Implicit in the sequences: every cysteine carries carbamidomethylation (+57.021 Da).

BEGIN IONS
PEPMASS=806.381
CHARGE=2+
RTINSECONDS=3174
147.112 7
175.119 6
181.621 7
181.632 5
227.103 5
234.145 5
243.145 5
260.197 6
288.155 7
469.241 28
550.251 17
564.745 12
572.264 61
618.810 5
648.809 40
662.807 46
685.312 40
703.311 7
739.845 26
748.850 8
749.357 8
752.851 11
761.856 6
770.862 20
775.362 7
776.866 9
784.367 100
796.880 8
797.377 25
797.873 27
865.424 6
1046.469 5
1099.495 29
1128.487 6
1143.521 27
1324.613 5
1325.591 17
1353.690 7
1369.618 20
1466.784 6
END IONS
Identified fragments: none
Peptide: no reliable match

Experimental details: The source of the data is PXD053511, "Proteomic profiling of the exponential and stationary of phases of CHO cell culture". Sample origin: Cricetulus griseus. A non-antibody-producing CHO-K1GS cell line was grown in shake flasks to compare the proteome of exponential and stationary growth phases. Cells were harvested at 96 h (exponential, n = 4 flasks) and at 168 h (stationary, n = 4 flasks) after seeding. The proteins underwent trypsin digestion. Measured on Orbitrap Eclipse (HCD).